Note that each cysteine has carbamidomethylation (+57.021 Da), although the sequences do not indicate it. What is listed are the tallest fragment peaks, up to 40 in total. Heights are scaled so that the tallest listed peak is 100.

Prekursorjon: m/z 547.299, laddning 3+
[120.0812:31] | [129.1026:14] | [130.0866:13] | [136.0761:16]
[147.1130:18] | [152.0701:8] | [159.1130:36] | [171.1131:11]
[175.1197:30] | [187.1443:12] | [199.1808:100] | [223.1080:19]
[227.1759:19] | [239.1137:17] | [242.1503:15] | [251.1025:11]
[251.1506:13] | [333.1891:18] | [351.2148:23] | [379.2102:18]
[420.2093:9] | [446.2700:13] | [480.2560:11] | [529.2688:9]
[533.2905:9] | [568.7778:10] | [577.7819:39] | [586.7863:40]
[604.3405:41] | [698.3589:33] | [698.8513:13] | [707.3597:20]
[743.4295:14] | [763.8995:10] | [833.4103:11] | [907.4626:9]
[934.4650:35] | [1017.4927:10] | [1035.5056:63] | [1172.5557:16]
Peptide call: ILGALHTTNDGTISAR
Certainty: 99%
Not ruled out: none in contention
Mods: none
Calculated monoisotopic mass: 1638.8689 Da
Matched intensity: 68%
Backbone bonds with an ion: 10 of 15
Source protein: Dimethylglycine dehydrogenase, mitochondrial (CELE_Y37E3.17, A0A486WWC6)
Organism: Caenorhabditis elegans
Neutral mass: 1638.875 Da
Order not shown by the fragments: G3-L5, N9-D10, G11-T12, S14-A15
Peak annotations:
y1 175.12
y3 333.19
y4 446.27
y6 604.34
y8 833.41
y9 934.47
y10 1035.51
y11 1172.56
y11++ 586.79
y14++ 707.36
y15++ 763.90
b2 227.18
y10-H2O 1017.49
y11-H2O++ 577.78
y14-H2O++ 698.36
y14-NH3++ 698.85
a2 199.18
int(LG) 171.11
int(HT) 239.11
int(LGA) 242.15
int(LH) 251.15
int(GALH) 379.21

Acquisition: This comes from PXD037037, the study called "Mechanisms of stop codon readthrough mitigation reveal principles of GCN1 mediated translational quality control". Species in the dataset: Caenorhabditis elegans and Homo sapiens. Enzyme used for proteolysis: trypsin. Note that the data were acquired on Q Exactive HF with HCD fragmentation.